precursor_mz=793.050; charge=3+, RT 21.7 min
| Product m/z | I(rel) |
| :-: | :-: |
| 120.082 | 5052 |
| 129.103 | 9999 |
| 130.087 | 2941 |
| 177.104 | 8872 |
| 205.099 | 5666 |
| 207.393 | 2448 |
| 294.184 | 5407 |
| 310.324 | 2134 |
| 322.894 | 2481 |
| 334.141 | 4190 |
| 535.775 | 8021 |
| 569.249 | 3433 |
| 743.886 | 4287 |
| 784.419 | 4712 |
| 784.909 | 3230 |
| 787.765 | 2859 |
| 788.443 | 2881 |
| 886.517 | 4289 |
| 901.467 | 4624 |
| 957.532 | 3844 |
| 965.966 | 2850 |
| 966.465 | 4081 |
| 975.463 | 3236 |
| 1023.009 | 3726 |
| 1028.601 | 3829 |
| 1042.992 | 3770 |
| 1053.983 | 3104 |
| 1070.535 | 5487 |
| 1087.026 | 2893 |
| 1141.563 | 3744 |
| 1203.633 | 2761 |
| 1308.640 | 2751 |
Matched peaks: 129.103 [y1-H2O], 177.104 [a2], 535.775 [y9²⁺], 205.099 [b2], 1070.535 [y9], 294.184 [y2], 120.082 [imm F], 334.141 [b3], 966.465 [y17²⁺ M+1], 1141.563 [y10], 569.249 [b10²⁺], 130.087 [y1-NH3], 1087.026 [y19²⁺], 965.966 [y17²⁺]
What it could be:
1. GFEIEASHHEVAPGQHEIDFK, high
Mods: none | Calculated monoisotopic mass: 2376.1135 Da | Matched intensity: 54% | Order not shown by the fragments: G1-F2, E5-E10, P13-D19, F20-K21

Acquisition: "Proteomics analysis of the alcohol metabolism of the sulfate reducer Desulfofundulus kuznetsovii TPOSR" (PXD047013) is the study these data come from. Derived from Desulfofundulus sp. TPOSR. The study asks which enzymes a newly isolated thermophilic sulfate reducer uses to oxidise methanol, since its methyl transferase operon is incomplete. Cells were grown with sulfate and methanol, ethanol or lactate as electron donor, in medium with or without cobalt and vitamin B12, and whole-cell proteomes were compared by label-free quantification. Sample conditions: strain: TPOSR (DSM 110707); genome: GCF_011393055.1; material: cells; treatment: methanol (20 mM) as electron donor; time: mid-exponential phase. Proteolysis: trypsin. How were the spectra acquired? On Orbitrap Exploris 480, using HCD.